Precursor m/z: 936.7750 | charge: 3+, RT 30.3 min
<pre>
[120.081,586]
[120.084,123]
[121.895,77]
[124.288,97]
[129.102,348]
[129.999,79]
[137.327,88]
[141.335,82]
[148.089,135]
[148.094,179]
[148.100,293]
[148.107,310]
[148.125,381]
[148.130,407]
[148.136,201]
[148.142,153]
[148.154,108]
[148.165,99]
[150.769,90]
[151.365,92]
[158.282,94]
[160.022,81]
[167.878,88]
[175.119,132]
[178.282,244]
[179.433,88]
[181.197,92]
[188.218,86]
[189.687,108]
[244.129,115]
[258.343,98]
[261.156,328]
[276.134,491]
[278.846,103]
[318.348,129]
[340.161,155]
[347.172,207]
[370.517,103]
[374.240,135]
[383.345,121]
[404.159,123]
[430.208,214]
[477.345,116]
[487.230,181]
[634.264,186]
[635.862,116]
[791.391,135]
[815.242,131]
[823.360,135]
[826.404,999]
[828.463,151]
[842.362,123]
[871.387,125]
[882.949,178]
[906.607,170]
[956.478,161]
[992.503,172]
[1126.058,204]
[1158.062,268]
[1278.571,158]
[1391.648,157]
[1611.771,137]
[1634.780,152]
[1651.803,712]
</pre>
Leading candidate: GAFAM[+15.9949]GGM[+15.9949]AAFIPSKDEEHNNQVLNK [0.90]
PTMs: oxidation on M5 and oxidation on M8
Monoisotopic mass: 2807.3007 Da
Mass error: +0.9 ppm
Observed mass: 2807.303 Da
Order not fixed by the main ion series: G1-F3, G6-A10, P13-V23, N25-K26
Fragment ions:
* 826.40 = y14^2
* 1651.80 = y14
* 120.08 = F immonium
* 276.13 = b3
* 129.10 = y1-H2O
* 261.16 = y2
* 1158.06 = y21^2
* 430.21 = b5-CH4SO
* 347.17 = b4
* 1126.06 = y21-CH4SO^2
* 487.23 = b6-CH4SO
* 882.95 = y15^2
* 956.48 = y16^2
* 1634.78 = y14-NH3
* 374.24 = y3
* 244.13 = y2-NH3

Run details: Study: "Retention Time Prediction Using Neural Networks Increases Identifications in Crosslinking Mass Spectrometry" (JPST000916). Organism: Escherichia coli. The sample: material: Fanconi anaemia monoubiquitin ligase complex; extract: SCX fractionation; fraction: SCX 25 to 28. Protease for the digest: trypsin. What were the spectra measured on? Q Exactive.